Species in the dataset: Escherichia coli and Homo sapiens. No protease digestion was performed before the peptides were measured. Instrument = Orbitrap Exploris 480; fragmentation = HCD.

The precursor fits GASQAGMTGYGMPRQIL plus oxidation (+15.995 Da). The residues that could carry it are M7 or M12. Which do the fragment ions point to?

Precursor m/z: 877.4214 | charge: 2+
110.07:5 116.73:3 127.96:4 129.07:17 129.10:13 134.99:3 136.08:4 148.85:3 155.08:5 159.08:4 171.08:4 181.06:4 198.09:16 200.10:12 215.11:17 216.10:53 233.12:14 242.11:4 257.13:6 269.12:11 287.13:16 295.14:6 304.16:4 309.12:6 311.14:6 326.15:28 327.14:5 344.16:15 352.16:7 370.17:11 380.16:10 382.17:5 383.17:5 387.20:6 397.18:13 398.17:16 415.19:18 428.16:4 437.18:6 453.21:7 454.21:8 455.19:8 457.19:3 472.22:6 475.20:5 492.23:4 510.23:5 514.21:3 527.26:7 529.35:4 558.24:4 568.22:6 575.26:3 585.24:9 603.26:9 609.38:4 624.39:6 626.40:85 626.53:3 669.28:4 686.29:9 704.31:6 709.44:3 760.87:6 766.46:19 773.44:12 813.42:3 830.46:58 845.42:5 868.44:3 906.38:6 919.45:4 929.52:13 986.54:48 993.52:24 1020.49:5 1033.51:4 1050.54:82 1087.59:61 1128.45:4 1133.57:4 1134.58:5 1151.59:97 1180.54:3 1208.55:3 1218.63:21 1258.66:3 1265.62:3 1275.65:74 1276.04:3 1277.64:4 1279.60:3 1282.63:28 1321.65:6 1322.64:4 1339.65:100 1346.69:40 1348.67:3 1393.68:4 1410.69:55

With the modification at M12, the peptide reads GASQAGMTGYGM[Oxidation]PRQIL. The fragment evidence, y7+ at 830.46, y9+ at 1050.54 and y10+ at 1151.59, agrees with M12 but not with M7.

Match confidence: 99%
Identified fragments: y4+ at 529.35, y5+ at 626.40, y6+ at 773.44, y7+ at 830.46, y8+ at 993.52, y9+ at 1050.54, y10+ at 1151.59, y11+ at 1282.63, y12+ at 1339.65, y13+ at 1410.69, b2+ at 129.07, b3+ at 216.10, b4+ at 344.16, b5+ at 415.19, b6+ at 472.22, b7+ at 603.26, b8+ at 704.31, b12+ at 1128.45, y5-NH3+ at 609.38, y6-CH4SO+ at 709.44, y7-CH4SO+ at 766.46, y7-NH3+ at 813.42, y8-CH4SO+ at 929.52, y9-CH4SO+ at 986.54, y9-NH3+ at 1033.51, y10-CH4SO+ at 1087.59, y10-H2O+ at 1133.57, y11-CH4SO+ at 1218.63, y12-CH4SO+ at 1275.65, y13-CH4SO+ at 1346.69, y14-H2O++ at 760.87, b3-H2O+ at 198.09, b4-H2O+ at 326.15, b5-H2O+ at 397.18, b5-NH3+ at 398.17, b6-NH3+ at 455.19, b7-H2O+ at 585.24, b8-H2O+ at 686.29, b10-H2O+ at 906.38, a5+ at 387.20, a7+ at 575.26, prec-CH4SO++ at 845.42, AS internal at 159.08, QA internal at 200.10, QAG internal at 257.13, ASQ-H2O internal at 269.12, ASQ internal at 287.13, Imm-Y at 136.08, y10-H2O+ M+1 at 1134.58